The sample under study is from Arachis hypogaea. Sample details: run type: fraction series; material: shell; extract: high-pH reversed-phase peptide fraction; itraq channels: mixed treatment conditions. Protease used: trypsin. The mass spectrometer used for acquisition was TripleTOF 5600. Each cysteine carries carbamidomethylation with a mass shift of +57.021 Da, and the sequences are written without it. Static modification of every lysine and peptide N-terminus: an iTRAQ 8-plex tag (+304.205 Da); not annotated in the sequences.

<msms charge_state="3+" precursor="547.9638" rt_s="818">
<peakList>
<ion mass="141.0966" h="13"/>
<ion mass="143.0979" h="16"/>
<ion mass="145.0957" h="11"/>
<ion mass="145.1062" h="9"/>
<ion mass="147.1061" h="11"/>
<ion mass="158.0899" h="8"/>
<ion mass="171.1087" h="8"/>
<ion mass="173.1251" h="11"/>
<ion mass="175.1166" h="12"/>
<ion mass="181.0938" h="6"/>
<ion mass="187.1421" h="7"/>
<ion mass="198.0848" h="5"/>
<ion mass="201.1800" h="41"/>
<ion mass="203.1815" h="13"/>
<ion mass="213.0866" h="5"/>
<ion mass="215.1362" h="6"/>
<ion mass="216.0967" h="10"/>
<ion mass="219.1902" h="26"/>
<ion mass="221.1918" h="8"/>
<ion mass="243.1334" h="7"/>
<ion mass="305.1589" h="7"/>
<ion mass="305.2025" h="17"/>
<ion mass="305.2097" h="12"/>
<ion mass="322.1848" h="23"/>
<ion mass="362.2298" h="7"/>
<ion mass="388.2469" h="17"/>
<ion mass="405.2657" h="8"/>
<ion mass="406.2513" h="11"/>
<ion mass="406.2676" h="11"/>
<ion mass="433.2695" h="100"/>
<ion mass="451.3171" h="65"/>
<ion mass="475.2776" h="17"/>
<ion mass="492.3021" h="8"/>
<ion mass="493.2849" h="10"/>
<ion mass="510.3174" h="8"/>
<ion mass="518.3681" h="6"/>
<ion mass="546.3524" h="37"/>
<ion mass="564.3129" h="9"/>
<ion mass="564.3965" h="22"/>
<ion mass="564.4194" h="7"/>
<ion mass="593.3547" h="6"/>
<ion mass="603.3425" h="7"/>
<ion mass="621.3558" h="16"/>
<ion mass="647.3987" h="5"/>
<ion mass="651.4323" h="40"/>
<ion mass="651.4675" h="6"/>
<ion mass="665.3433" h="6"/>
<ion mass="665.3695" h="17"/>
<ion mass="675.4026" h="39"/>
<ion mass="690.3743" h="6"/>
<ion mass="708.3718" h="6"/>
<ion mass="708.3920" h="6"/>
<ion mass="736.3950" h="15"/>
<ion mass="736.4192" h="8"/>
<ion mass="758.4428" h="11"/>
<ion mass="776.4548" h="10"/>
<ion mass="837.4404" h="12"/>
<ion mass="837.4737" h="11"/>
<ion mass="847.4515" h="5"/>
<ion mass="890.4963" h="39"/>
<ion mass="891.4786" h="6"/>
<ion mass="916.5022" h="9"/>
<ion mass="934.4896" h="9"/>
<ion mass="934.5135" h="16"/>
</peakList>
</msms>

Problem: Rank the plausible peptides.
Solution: TSQSPTATIEFR
How sure: 99%

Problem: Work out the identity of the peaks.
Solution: 175.1166 = y1; 322.1848 = y2; 564.3129 = y4; 665.3695 = y5; 736.3950 = y6; 837.4404 = y7; 934.4896 = y8; 406.2676 = b1; 493.2849 = b2; 621.3558 = b3; 708.3920 = b4; 158.0899 = y1-NH3; 305.1589 = y2-NH3; 916.5022 = y8-H2O; 475.2776 = b2-H2O; 603.3425 = b3-H2O; 690.3743 = b4-H2O; 593.3547 = a3; 305.2097 = whole tag

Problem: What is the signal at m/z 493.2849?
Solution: The ion b2 gives the peak at m/z 493.2849; it corresponds to the first 2 residues (TS), charge 1+.

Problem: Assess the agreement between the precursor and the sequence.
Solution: The calculated m/z is 547.9632, so the error is +1.2 ppm.

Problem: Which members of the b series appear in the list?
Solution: b1, b2, b3 and b4.